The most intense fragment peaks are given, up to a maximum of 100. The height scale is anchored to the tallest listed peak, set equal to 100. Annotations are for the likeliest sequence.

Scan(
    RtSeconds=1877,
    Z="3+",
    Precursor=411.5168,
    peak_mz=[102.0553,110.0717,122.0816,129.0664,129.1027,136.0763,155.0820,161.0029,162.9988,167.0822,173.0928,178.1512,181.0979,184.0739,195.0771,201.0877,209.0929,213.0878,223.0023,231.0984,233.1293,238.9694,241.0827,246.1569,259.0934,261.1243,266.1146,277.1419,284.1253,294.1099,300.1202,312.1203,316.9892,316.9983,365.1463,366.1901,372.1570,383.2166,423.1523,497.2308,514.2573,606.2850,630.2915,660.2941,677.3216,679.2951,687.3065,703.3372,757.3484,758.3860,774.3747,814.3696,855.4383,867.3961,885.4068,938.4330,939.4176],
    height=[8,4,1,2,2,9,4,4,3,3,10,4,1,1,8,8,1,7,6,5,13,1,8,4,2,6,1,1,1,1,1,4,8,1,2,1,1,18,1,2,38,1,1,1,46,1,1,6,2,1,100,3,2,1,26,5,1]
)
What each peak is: 246.1569: y2 +RA; 383.2166: y3 +H; 514.2573: y4 +M; 677.3216: y5 +Y; 774.3747: y6 +P; 259.0934: b2 +EE; 366.1901: y3-NH3; 497.2308: y4-NH3; 660.2941: y5-NH3; 757.3484: y6-NH3; 885.4068: y7-H2O; 241.0827: b2-H2O; 312.1203: b3-H2O; 102.0553: a1; 231.0984: a2; 173.0928: int EA-CO; 201.0877: int EA; 233.1293: int PY-CO; 261.1243: int PY; 110.0717: H immonium; 136.0763: Y immonium
First choice: EEAEPYMHRA (firm)
Modified residues: none; Calculated mass: 1231.5292 Da; Precursor error: -0.5 ppm; Intensity explained: 77%; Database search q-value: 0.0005; Protein: Serine/threonine-protein kinase TAO2 (TAOK2, Q9UL54); Residues: 333-342; Taxon: Homo sapiens

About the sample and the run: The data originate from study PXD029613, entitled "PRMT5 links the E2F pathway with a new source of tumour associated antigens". This one is from Homo sapiens. Recorded for this sample: strain: HCT116; material: colon cancer cells. The peptides were analyzed without enzymatic digestion. Instrument = Orbitrap Fusion Lumos.